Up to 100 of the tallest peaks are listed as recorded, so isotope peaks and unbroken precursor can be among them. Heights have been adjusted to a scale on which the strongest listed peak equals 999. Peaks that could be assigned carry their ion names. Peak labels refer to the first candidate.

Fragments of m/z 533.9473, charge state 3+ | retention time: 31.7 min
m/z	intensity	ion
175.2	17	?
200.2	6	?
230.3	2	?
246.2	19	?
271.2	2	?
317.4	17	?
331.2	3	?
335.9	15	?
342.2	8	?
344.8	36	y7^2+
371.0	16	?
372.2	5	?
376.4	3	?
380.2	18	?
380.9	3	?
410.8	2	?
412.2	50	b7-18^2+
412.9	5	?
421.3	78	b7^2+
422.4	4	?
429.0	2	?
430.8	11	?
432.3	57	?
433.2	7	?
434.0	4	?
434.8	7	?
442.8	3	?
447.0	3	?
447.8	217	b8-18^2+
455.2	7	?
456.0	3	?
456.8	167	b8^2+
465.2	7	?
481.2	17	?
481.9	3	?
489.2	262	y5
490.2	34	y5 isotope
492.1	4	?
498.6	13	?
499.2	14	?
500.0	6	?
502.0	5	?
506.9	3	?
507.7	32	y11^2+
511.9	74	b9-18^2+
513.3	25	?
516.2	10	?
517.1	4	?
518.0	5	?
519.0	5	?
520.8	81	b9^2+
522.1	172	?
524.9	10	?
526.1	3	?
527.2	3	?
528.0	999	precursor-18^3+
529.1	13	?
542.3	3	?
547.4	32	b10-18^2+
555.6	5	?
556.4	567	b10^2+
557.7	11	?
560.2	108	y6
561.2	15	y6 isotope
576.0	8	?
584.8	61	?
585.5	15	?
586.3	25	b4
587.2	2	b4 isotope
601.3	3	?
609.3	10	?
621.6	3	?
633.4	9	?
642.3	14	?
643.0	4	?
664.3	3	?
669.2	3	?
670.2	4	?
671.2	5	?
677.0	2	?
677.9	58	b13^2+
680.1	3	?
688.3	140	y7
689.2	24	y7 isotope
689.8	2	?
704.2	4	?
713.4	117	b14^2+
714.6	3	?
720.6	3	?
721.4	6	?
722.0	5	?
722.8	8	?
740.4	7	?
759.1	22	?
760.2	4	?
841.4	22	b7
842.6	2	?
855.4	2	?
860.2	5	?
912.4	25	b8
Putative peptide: (+229.16)-TTPGPGTAQAGDAAR
Estimated confidence: 99%
Formula: C63[13C]4H111N20[15N]O24; Calculated monoisotopic mass: 1598.8215 Da; Matched intensity: 80%; Cleavages seen: 7 of 14; Taxon: Mus musculus; Observed mass: 1598.820 Da; Residues whose order the peaks leave open: T1-G4, P5-T7, G11-A13

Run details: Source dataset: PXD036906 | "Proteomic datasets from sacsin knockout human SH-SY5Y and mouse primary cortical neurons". Material from Mus musculus was analysed. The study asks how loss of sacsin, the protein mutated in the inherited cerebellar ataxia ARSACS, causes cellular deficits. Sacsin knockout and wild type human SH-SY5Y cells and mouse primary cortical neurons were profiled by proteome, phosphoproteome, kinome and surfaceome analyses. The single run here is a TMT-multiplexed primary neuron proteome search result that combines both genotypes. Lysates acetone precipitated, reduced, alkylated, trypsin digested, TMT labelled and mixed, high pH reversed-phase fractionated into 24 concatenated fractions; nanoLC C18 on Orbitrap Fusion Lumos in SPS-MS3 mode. Digestion: trypsin. Fragmentation mode: CID. Fragment masses are of low resolution, good to about 0.5 m/z.